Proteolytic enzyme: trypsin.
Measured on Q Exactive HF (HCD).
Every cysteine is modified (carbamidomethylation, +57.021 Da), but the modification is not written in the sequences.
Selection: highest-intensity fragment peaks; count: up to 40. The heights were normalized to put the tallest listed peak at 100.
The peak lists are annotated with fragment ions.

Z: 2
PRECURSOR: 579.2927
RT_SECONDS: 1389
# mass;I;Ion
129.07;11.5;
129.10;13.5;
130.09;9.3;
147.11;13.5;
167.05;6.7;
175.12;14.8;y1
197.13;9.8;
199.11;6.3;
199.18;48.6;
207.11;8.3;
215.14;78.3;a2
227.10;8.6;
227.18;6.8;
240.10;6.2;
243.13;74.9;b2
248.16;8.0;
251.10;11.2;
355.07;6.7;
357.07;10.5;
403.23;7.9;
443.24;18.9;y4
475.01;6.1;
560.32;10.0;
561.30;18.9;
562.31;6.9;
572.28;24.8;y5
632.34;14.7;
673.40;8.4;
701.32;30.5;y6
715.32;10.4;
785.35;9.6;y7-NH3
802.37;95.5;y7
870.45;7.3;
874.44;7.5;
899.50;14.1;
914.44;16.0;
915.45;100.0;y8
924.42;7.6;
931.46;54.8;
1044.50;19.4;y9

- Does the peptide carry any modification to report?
  No, none.

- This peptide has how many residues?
  Length: 10 residues.

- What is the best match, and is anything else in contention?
  * LEITEENGPR | 0.99

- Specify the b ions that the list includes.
  b2.

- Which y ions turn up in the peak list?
  y1, y4, y5, y6, y7, y8 and y9.

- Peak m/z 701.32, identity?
  The identity of the m/z 701.32 peak is y6: the last 6 residues (EENGPR), charge 1+.

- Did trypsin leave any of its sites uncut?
  None.